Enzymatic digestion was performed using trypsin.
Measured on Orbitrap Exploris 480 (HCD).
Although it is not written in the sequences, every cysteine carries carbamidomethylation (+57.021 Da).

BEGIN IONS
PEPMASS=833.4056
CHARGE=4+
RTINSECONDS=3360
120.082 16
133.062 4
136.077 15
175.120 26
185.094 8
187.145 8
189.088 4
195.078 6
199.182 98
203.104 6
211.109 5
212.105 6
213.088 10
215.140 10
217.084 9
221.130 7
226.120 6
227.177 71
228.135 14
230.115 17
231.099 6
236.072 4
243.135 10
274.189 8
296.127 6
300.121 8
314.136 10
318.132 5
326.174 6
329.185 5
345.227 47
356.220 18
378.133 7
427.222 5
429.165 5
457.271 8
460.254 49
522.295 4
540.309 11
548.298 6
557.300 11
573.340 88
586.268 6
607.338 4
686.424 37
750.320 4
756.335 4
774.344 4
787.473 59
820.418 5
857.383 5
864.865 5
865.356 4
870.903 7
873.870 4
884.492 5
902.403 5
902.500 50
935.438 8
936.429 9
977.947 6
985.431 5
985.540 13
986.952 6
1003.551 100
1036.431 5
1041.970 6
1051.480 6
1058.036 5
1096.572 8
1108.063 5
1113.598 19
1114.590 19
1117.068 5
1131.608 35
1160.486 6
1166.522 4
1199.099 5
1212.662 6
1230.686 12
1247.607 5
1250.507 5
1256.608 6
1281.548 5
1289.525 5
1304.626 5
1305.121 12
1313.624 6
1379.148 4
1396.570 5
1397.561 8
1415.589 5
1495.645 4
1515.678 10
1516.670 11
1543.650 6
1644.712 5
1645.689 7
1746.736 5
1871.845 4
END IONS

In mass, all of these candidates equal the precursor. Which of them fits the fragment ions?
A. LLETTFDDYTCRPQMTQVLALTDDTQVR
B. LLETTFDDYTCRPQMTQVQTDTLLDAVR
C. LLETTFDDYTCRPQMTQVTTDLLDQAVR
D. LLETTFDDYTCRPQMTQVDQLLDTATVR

The answer is B. b and y ion matches: 16 for A, 23 for B, 17 for C and 16 for D.

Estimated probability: 99%
Assignments:
- immonium F, 120.082
- immonium Y, 136.077
- y1, 175.120
- int TT-H2O, 185.094
- int TL-CO, 187.145
- int TD-CO, 189.088
- a2, 199.182
- int TT, 203.104
- int TQ-H2O, 212.105
- int ET-H2O, 213.088
- int TL, 215.140
- int TD, 217.084
- int PQ, 226.120
- b2, 227.177
- int QV, 228.135
- int TQ, 230.115
- int ET, 231.099
- int LE, 243.135
- y2, 274.189
- int TDT-H2O, 300.121
- int TDT, 318.132
- int TQV, 329.185
- y3, 345.227
- b3, 356.220
- int FDD, 378.133
- b4, 457.271
- y4, 460.254
- b5-H2O, 540.309
- y10-H2O++, 557.300
- y5, 573.340
- int PQMTQ, 586.268
- y6, 686.424
- y7, 787.473
- b7, 820.418
- b14++, 870.903
- y8-H2O, 884.492
- y8, 902.500
- b8, 935.438
- b15++, 936.429
- b16-H2O++, 977.947
- y9-H2O, 985.540
- b16++, 986.952
- y9, 1003.551
- b17-H2O++, 1041.970
- y18-NH3++, 1058.036
- y19-H2O++, 1108.063
- y10-H2O, 1113.598
- y10-NH3, 1114.590
- y19++, 1117.068
- y10, 1131.608
- y11-H2O, 1212.662
- y11, 1230.686
- y21-NH3++, 1247.607
- y22-H2O++, 1304.626
- y22-NH3++, 1305.121
- y22++, 1313.624
- b12, 1515.678
- b12 isotope, 1516.670
- b15, 1871.845